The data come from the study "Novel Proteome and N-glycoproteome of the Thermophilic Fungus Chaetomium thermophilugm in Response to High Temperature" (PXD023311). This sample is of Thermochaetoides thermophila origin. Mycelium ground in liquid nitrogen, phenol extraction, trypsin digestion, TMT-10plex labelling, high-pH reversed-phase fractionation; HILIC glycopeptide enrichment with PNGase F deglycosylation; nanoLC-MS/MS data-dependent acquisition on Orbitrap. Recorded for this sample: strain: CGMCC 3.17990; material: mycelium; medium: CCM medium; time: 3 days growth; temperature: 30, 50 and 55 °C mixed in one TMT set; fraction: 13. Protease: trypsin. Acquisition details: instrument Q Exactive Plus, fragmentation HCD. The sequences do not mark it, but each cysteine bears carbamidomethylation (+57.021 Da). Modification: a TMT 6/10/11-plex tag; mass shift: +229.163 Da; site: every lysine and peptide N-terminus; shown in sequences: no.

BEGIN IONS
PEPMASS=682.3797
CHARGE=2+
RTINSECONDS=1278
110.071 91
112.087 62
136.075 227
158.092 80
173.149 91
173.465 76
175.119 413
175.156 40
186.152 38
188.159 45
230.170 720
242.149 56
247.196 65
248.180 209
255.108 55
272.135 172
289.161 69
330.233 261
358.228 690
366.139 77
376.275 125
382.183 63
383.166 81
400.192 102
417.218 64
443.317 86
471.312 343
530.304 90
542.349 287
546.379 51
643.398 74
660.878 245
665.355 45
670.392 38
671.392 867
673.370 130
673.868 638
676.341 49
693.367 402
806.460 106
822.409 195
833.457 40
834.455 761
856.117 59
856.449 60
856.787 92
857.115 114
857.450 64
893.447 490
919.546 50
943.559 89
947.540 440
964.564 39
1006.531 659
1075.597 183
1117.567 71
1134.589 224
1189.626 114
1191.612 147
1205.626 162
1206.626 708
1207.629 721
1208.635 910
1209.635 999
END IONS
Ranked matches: {"QLAEYLQNR": 0.99}
Modifications: only the fixed ones
Chemical formula: C57[13C]4H99N16[15N]O18
Error: -0.7 ppm
Backbone bonds with an ion: 8 of 8
Protein match: Nucleolar protein 58 (CTHT_0006520, G0RYF6)
Protein positions: 273-281
Taxon: Chaetomium thermophilum
Observed mass: 1362.745 Da
Peaks accounted for:
175.119 y1
289.161 y2
417.218 y3
530.304 y4
693.367 y5
822.409 y6
893.447 y7
1006.531 y8
358.228 b1
471.312 b2
542.349 b3
671.392 b4
834.455 b5
947.540 b6
1075.597 b7
158.092 y1-NH3
272.135 y2-NH3
400.192 y3-NH3
676.341 y5-NH3
330.233 a1
443.317 a2
643.398 a4
806.460 a5
919.546 a6
673.370 prec-H2O^2+
673.868 prec-NH3^2+
242.149 internal LQ
112.087 imm(R-NH3)
136.075 imm(Y)
230.170 cleaved tag